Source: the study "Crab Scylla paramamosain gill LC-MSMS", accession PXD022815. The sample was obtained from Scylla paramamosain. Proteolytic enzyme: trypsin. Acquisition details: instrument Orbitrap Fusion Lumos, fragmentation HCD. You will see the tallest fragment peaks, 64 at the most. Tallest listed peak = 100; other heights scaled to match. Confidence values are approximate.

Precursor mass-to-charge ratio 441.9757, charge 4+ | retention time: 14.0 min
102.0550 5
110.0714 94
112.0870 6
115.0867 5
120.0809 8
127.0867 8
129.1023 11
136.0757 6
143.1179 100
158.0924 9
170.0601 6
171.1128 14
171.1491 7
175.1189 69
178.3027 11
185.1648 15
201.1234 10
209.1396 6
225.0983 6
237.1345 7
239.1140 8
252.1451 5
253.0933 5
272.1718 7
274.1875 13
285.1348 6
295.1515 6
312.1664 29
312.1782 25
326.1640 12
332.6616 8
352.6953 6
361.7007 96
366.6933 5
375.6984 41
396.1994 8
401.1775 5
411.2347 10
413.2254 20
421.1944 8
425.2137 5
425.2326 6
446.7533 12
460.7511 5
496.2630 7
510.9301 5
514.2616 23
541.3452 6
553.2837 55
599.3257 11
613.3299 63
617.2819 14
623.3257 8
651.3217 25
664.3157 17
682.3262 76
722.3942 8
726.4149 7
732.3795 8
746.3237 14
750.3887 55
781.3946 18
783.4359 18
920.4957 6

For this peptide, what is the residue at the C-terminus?
That is arginine (R).

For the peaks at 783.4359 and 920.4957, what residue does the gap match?
The interval measures 137.0598 and matches histidine (H), residue mass 137.0589.

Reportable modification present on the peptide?
Yes, this peptide carries oxidation on M12.

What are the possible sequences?
1. GLVIREDHVEGM(ox)THR (0.99)

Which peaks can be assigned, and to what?
102.0550 immonium E; 110.0714 immonium H; 112.0870 immonium R-NH3; 143.1179 a2+; 158.0924 y1-NH3+; 171.1128 b2+; 175.1189 y1+; 295.1515 y2-NH3+; 312.1782 y2+; 396.1994 y3-NH3+; 401.1775 int(RED); 413.2254 y3+; 460.7511 b8++; 496.2630 y4-CH4SO+; 514.2616 int(IRED); 553.2837 y5-CH4SO+; 617.2819 y5+; 682.3262 y6-CH4SO+; 746.3237 y6+; 781.3946 y7-CH4SO+; 783.4359 b7+; 920.4957 b8+

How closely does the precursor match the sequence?
The computed m/z is 441.9757; the error is therefore 0.0 ppm.

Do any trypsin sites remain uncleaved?
Missed cleavages: 1; C-terminal to R5.

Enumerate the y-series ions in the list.
y1, y2, y3, y5 and y6.